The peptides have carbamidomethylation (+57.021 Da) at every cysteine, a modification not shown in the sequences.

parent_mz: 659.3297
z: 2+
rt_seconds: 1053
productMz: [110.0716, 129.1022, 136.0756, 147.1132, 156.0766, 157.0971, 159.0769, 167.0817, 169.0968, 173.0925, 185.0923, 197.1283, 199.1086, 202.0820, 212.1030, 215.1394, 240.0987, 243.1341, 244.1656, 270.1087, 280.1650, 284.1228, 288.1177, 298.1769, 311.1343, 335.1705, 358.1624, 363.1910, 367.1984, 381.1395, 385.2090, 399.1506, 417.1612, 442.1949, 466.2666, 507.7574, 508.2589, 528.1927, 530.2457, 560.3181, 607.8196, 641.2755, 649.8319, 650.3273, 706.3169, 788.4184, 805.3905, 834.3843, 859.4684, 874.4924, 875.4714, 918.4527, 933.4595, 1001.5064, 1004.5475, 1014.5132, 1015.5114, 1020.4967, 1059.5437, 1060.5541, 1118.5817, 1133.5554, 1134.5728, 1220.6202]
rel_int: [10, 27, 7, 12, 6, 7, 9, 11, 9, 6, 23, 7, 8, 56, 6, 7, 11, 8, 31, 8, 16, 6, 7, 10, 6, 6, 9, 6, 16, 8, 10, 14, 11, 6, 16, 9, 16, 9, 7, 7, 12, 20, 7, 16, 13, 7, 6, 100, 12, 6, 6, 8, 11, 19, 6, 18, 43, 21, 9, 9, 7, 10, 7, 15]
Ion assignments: 129.1022 = y1-H2O | 147.1132 = y1 | 157.0971 = a2 | 167.0817 = b2-H2O | 185.0923 = b2 | 270.1087 = SAE-H2O internal | 280.1650 = b3-H2O | 288.1177 = SAE internal | 298.1769 = b3 | 363.1910 = y3 | 367.1984 = b4-H2O | 385.2090 = b4 | 417.1612 = AESE internal | 466.2666 = b5-H2O | 650.3273 = precursor-H2O 2+ | 834.3843 = y8 | 933.4595 = y9 | 1020.4967 = y10 | 1133.5554 = y11 | 1220.6202 = y12
Peptide call: PSLSVPSSAESEK
Probability correct: 0.99
Other contenders: n/a
Chemical formula: C55H92N14O23
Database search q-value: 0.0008
Protein match: Protein SCAF11 (SCAF11, Q99590)
Location: 354-366
Organism: Homo sapiens
Cleavage: one end was not made by the enzyme
Order not shown by the fragments: P6-E10, S11-E12

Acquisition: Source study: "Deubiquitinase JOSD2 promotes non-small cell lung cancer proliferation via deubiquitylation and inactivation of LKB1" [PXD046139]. The biological material was derived from Homo sapiens. The sample: material: cell lysate affinity pull-down. Peptides were generated by digestion with trypsin. MS instrument: Q Exactive Plus | fragmentation: HCD.